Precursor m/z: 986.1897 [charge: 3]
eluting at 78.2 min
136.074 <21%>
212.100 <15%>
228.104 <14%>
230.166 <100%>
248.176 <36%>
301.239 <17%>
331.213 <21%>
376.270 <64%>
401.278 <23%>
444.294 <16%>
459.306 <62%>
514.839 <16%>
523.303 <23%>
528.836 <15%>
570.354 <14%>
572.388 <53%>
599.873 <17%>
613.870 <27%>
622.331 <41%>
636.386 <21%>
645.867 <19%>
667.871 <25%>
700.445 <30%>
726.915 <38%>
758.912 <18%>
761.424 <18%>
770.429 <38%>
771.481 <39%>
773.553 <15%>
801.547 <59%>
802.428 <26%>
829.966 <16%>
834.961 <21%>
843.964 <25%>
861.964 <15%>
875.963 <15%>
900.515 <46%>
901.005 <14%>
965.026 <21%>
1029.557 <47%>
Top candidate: [+229.1629]-TLK[+229.1629]PGTM[+15.9949]SPESFLEEAQIM[+15.9949]K[+229.1629] (almost certain, 99%)
Monoisotopic mass: 2955.5906 Da
Intensity explained: 61%
Cleavages seen: 11 of 19
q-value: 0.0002
Protein: Tyrosine-protein kinase Fyn (Fyn, P39688)
Position in protein: 300-319
Order taken from the database: P4-T6, M7-S8, P9-E10, L13-Q17
Peak annotations:
| m/z | ion |
|---|---|
| 230.166 | tag ion |
| 331.213 | b1 |
| 376.270 | y1 |
| 401.278 | b3^2 |
| 444.294 | b2 |
| 459.306 | y2-CH4SO |
| 523.303 | y2 |
| 528.836 | b6^2 |
| 572.388 | y3-CH4SO |
| 636.386 | y3 |
| 645.867 | b8^2 |
| 700.445 | y4-CH4SO |
| 758.912 | b10^2 |
| 771.481 | y5-CH4SO |
| 773.553 | a3 |
| 801.547 | b3 |
| 802.428 | b11^2 |
| 875.963 | b12^2 |
| 900.515 | y6-CH4SO |
| 1029.557 | y7-CH4SO |

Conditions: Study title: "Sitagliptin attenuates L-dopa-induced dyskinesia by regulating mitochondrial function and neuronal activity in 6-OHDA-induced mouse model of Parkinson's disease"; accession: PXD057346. Sample source (organism): Mus musculus. Sample conditions: run type: fraction series; material: striatum; mixed conditions: vehicle + L-dopa and sitagliptin + L-dopa; fraction: fraction 07. Proteolytic enzyme: trypsin. Instrument: Orbitrap Exploris 240 (fragmentation by HCD).